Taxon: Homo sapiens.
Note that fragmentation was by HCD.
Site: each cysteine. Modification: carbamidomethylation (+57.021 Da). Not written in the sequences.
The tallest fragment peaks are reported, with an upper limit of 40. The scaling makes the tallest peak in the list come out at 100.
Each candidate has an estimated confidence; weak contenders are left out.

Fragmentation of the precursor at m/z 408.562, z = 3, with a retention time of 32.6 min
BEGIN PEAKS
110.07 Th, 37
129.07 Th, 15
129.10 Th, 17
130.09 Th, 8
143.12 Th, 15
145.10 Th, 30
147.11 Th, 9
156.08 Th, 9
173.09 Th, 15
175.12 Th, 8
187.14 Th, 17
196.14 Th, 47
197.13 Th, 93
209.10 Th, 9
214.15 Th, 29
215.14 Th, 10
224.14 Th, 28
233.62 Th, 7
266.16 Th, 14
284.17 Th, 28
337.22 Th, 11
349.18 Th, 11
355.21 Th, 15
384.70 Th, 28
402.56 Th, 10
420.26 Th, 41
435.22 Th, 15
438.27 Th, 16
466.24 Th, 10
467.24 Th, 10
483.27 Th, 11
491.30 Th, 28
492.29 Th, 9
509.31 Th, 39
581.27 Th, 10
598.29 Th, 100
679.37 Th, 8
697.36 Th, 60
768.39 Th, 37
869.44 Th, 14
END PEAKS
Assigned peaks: 110.07 = Imm-H | 129.10 = y1-H2O | 130.09 = y1-NH3 | 145.10 = int. TA-CO | 147.11 = y1 | 173.09 = int. TA | 187.14 = int. LT-CO | 197.13 = int. LT-H2O | 209.10 = int. AH | 214.15 = a2 | 215.14 = int. LT | 224.14 = b2-H2O | 233.62 = y4-NH3^2 | 266.16 = y2-H2O | 284.17 = y2 | 337.22 = b3-H2O | 349.18 = y6^2 | 355.21 = y3 | 384.70 = y7^2 | 402.56 = prec-H2O^3 | 435.22 = y8^2 | 438.27 = b4-H2O | 466.24 = y4-NH3 | 483.27 = y4 | 509.31 = b5-H2O | 581.27 = y5-NH3 | 598.29 = y5 | 697.36 = y6 | 768.39 = y7 | 869.44 = y8
Likeliest peptide: QILTAVDQAHK (secure, 99%)
Modified residues: none
Elemental formula: C53H90N16O17
Intensity explained: 80%
Cleavages seen: 8 of 10
Protein: Phosphoinositide 3-kinase regulatory subunit 4 (PIK3R4, Q99570)
Stretches of unproven order: Q1-L3